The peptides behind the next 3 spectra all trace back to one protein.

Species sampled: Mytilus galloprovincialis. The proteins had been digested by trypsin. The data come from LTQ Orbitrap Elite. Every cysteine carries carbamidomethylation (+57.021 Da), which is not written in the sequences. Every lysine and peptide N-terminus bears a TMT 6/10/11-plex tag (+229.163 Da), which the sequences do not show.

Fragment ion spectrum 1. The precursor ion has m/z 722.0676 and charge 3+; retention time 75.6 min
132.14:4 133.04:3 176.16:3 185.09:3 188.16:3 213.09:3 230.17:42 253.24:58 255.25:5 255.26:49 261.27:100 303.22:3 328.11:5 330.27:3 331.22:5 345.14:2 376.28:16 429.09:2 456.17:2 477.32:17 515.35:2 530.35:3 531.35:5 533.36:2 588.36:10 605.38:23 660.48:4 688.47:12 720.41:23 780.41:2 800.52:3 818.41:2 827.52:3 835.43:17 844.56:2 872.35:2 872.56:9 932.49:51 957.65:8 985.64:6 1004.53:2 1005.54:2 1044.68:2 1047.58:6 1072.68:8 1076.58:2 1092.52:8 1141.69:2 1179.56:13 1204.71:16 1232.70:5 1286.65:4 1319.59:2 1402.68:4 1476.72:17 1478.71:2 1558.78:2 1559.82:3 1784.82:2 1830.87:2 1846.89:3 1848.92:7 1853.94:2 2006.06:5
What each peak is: y1 +K = 376.28; y2 +T = 477.32; y3 +Q = 605.38; y4 +D = 720.41; y5 +D = 835.43; y6 +P = 932.49; y7 +C = 1092.52; y8 +S = 1179.56; y11 +PSI = 1476.72; b1 +T = 331.22; b2 +K = 688.47; b4 +PS = 872.56; b5 +I = 985.64; b6 +S = 1072.68; b7 +C = 1232.70; b10 +PDD = 1559.82; b10(2+) = 780.41; y3-NH3 = 588.36; y5-NH3 = 818.41; a1 = 303.22; a2 = 660.48; a4 = 844.56; a5 = 957.65; a6 = 1044.68; a7 = 1204.71; int PDD = 328.11; int DQT = 345.14; int PDDQ = 456.17; immonium C(cam) = 133.04; tag ion = 230.17
Candidate peptides:
1) TKPSISCPDDQTK - high, 99%

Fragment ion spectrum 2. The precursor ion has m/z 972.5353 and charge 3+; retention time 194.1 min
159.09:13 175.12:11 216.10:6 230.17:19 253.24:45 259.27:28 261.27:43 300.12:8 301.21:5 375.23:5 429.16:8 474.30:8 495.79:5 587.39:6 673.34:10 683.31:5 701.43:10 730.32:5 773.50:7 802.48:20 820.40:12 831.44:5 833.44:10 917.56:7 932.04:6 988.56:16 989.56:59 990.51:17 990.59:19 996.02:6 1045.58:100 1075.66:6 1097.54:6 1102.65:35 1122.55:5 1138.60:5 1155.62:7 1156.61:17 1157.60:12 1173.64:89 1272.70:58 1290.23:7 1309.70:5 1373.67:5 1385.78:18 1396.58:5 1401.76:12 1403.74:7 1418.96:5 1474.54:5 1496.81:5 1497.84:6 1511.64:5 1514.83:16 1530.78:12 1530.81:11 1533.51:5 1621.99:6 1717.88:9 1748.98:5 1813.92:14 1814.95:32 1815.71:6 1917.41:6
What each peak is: y1 +R = 175.12; y3 +LS = 375.23; y4 +V = 474.30; y5 +I = 587.39; y6 +N = 701.43; y7 +T = 802.48; y8 +W = 988.56; y9 +G = 1045.58; y10 +Q = 1173.64; y11 +V = 1272.70; y12 +L = 1385.78; y13 +E = 1514.83; b1 +A = 301.21; b3 +KD = 773.50; b5 +TD = 989.56; b6 +L = 1102.65; b9 +PSD = 1401.76; b10 +E = 1530.81; y10-H2O = 1155.62; y10-NH3 = 1156.61; int TN = 216.10; int PSD = 300.12; int PSDE = 429.16; immonium W = 159.09; tag ion = 230.17
Candidate peptides:
1) AKDTDLPSDELVQGWTNIVLSR - high, 99%

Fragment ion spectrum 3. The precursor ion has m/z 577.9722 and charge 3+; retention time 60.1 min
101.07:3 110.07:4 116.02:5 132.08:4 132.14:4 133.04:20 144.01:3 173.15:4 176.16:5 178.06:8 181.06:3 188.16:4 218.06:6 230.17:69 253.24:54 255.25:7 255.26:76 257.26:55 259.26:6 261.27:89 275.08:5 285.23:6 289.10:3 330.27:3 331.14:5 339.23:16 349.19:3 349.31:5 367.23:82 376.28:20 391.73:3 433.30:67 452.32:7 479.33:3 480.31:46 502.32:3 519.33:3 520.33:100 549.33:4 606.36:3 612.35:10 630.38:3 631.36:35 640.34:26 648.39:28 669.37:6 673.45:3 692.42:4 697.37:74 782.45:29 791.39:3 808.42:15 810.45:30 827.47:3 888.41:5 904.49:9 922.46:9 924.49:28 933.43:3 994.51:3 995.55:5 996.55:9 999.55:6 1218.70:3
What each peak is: y1 +K = 376.28; y2 +G = 433.30; y3 +S = 520.33; y4 +Q = 648.39; y5 +C = 808.42; y6 +N = 922.46; b1 +H = 367.23; b2 +I = 480.31; b3 +C = 640.34; b4 +G = 697.37; b4(2+) = 349.19; b5 +L = 810.45; b6 +N = 924.49; y3-H2O = 502.32; y4-H2O = 630.38; y4-NH3 = 631.36; y5-NH3 = 791.39; a1 = 339.23; a2 = 452.32; a3 = 612.35; a4 = 669.37; a5 = 782.45; int CG = 218.06; int NC = 275.08; int CQ = 289.10; int ICG = 331.14; immonium Q = 101.07; immonium H = 110.07; immonium C(cam) = 133.04; tag ion = 230.17
Candidate peptides:
1) HICGLNCQSGK - high, 99%

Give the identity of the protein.
Laminin G domain-containing protein (MGAL_10B092396A, A0A8B6CD52).

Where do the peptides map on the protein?
AKDTDLPSDELVQGWTNIVLSR (161-182), TKPSISCPDDQTK (211-223), HICGLNCQSGK (309-319).

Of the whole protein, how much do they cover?
Coverage: 46 of 352 residues, 13%.